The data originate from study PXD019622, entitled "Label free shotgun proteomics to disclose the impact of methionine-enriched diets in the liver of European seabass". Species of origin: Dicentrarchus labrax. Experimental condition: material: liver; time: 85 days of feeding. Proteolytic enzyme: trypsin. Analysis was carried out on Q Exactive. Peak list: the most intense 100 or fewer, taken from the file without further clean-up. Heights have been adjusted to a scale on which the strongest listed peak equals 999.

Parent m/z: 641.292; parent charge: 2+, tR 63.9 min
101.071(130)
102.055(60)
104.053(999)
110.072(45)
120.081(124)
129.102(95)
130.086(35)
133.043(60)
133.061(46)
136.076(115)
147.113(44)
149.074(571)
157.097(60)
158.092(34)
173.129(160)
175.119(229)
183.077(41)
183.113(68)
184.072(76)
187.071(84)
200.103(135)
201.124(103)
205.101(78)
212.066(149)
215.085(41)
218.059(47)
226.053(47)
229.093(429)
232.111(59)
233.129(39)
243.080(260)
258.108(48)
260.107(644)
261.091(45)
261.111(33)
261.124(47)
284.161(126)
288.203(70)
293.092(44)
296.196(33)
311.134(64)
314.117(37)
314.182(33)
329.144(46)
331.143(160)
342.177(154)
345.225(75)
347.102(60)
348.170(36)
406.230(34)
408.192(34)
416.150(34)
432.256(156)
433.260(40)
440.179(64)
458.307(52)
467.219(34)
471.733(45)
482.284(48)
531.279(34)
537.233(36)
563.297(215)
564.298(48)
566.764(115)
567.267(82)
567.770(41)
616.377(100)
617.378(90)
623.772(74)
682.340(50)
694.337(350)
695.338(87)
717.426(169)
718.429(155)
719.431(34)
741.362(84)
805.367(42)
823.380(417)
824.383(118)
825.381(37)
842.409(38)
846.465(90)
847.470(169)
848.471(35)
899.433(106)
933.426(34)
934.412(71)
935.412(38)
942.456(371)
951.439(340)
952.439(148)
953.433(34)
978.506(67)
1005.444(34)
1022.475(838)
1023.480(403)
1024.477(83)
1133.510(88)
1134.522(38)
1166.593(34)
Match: QMAMMEQEKR (confidence 55%); alternatively another sequence or form (confidence 45%)
Precursor neutral mass: 1280.569 Da
Peak labels:
175.119,y1
432.256,y3
951.439,y7
1022.475,y8
260.107,b2
331.143,b3
158.092,y1-NH3
933.426,y7-H2O
934.412,y7-NH3
467.219,y7-H2O++
1005.444,y8-NH3
243.080,b2-NH3
314.117,b3-NH3
101.071,a1
232.111,a2
102.055,E immonium
104.053,M immonium
261.111,b2 isotope
433.260,y3 isotope
935.412,y7-NH3 isotope
952.439,y7 isotope
1023.480,y8 isotope
1024.477,y8 2nd isotope